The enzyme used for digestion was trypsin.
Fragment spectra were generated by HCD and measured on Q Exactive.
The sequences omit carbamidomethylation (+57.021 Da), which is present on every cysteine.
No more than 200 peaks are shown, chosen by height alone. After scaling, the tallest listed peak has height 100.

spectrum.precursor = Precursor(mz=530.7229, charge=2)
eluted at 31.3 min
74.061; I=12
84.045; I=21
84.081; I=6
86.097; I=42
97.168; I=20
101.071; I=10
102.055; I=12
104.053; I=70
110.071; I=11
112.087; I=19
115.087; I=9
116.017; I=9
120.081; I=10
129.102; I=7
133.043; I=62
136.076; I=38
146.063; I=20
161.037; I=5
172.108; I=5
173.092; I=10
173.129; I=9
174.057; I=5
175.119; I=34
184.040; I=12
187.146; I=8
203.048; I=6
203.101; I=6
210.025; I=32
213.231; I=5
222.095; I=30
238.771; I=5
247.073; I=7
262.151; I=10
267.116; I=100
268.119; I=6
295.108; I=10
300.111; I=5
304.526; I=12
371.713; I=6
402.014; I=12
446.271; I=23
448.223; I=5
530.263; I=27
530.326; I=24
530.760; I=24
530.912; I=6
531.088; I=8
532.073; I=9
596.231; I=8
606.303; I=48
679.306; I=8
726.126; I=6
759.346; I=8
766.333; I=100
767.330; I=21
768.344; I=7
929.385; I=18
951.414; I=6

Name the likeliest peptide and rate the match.
MYCCALRS [almost certain]

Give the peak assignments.
mz,ion
86.10,imm L/I
104.05,imm M
112.09,imm R-17
133.04,imm C(cam)
136.08,imm Y
262.15,y2
267.12,a2
268.12,a2 M+1
295.11,b2
446.27,y4
606.30,y5
766.33,y6
767.33,y6 M+1